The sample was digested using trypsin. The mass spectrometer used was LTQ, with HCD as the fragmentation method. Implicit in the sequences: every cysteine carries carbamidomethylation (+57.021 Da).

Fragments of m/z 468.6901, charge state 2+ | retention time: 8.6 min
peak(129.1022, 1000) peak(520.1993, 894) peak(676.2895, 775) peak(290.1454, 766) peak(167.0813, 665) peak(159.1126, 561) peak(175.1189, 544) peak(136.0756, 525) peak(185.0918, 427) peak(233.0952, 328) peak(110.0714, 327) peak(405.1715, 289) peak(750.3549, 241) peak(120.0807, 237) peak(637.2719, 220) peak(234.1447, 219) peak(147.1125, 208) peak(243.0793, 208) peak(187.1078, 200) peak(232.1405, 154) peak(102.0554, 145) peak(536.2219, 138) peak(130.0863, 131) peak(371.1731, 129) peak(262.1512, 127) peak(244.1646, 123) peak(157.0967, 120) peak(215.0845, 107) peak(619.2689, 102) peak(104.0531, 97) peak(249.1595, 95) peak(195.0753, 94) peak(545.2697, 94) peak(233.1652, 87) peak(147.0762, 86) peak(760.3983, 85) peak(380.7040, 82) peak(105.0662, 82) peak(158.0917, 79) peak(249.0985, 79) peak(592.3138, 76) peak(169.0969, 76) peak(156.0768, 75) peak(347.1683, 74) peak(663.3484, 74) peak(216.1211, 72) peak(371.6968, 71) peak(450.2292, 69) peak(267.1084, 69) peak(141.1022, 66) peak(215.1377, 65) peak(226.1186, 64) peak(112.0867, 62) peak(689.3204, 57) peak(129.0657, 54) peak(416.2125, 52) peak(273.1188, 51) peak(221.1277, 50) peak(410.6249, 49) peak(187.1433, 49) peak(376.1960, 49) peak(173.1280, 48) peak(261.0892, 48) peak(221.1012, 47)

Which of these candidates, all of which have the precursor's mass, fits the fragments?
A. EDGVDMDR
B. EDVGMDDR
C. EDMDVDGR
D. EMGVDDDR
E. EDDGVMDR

D, that is, EMGVDDDR. Matching b and y ions: 3 for A, 4 for B, 3 for C, 7 for D and 2 for E.

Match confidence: 99%
Labelled peaks:
  102.06 a(1)
  104.05 imm M
  112.09 imm R-17
  158.09 y(1)-17
  175.12 y(1)
  233.10 a(2)
  243.08 b(2)-18
  261.09 b(2)
  273.12 y(2)-17
  290.15 y(2)
  405.17 y(3)
  520.20 y(4)
  619.27 y(5)
  676.29 y(6)